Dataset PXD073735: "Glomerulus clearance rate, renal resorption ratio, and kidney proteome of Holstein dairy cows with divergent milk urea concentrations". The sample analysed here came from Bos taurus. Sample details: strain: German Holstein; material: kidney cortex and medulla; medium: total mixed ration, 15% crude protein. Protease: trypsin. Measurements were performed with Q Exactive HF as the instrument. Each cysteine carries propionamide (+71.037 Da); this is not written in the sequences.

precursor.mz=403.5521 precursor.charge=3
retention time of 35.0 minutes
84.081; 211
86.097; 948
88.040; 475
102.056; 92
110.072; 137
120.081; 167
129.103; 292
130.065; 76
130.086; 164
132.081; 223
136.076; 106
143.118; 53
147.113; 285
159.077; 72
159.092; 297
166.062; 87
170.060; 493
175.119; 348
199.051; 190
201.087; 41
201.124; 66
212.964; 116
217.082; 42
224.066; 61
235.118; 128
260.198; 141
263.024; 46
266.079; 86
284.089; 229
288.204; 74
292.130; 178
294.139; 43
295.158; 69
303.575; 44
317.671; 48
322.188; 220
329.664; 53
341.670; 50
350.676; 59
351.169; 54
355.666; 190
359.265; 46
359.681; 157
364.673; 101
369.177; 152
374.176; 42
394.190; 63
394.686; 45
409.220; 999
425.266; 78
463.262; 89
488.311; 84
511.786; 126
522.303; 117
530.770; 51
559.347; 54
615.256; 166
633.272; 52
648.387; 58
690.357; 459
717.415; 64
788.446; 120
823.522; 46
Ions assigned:
ion	m/z
y1	147.113
y2	260.198
y3	359.265
y4	488.311
y5	559.347
y7	717.415
y8	788.446
y9^2	463.262
y10^2	511.786
y1-H2O	129.103
y1-NH3	130.086
y6-NH3^2	322.188
immonium K-NH3	84.081
immonium L/I	86.097
immonium E	102.056
immonium H	110.072
immonium W	159.092
Shortlist:
#1 WPHAGTAEVIK (99%)
Modifications: none
Theoretical neutral mass: 1207.6350 Da
Intensity explained: 34%
Cleavages seen: 9 of 10
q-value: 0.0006
Precursor neutral mass: 1207.634 Da
Residues the ladder does not order: G5-T6